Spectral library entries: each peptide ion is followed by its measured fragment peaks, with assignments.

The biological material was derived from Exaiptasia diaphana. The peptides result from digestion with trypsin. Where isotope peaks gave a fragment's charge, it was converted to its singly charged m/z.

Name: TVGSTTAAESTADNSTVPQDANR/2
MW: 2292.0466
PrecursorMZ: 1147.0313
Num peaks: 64
126.03 17
126.06 10
127.04 2
129.10 10
138.06 15
143.08 4 int. AA
144.07 3
145.10 4
168.07 7
171.08 5
173.13 5 a2
175.12 5 y1
183.11 1 b2-H2O
186.08 13
186.12 2
188.10 1
201.12 3 b2
204.04 3
204.09 12
234.05 1
252.06 4
256.13 3
275.08 1
284.12 2
293.09 12
299.14 3
299.17 5
311.10 9
311.14 1
329.15 2
341.15 1 int. PQD
360.20 14 y3
369.22 2
382.17 1
384.19 1
412.19 1 int. PQDA
428.22 2 b5-H2O
475.23 3 y4
564.28 1
582.29 2
600.30 1 b7-H2O
631.35 2
653.33 2
666.29 1
671.34 1 b8-H2O
682.33 1 y6-H2O
683.31 7 y6-NH3
700.34 100 y6
775.41 2
799.41 7 y7
888.46 30
900.45 3 y8
987.49 6 y9
1073.57 1
1101.53 14 y10
1170.63 2
1186.62 7
1216.57 7 y11
1287.59 11 y12
1388.64 5 y13
1475.68 17 y14
1604.72 11 y15
1675.76 13 y16
1746.79 3 y17
Certainty: 99%

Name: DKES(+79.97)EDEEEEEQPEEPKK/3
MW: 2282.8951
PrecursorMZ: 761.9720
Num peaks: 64
102.06 5 imm(E)
126.03 8
129.10 5 y1-H2O
147.11 4 y1
226.12 2 b2-H2O
226.15 4
240.10 3
241.08 3
243.13 5
248.16 5
252.06 10
259.09 6
270.07 2
275.08 4
293.09 4
311.10 4
356.14 3 b3-NH3
372.26 11 y3
420.22 3
441.20 2
474.26 9
501.30 2 y4
583.79 3
592.79 8
632.78 4
641.78 4
650.72 3
657.32 3
671.32 3
690.97 3
697.30 4
704.30 3
704.85 7
713.30 5
723.64 4
727.40 70 y6
753.84 8
756.63 6
838.43 5 y7-NH3
855.46 5 y7
913.28 3 b7
953.46 3
972.40 4
984.49 4 y8
986.51 9
1042.32 8 b8
1051.43 4
1073.39 4 b9-H3PO4
1171.37 7 b9
1179.55 3
1202.40 2
1277.54 6
1300.41 6 b10
1331.46 3
1424.75 6
1426.71 100
1429.43 4
1557.47 3
1704.73 21
1907.82 14
2014.83 7
2185.93 34
2265.90 7
2283.90 70 prec
Certainty: 99%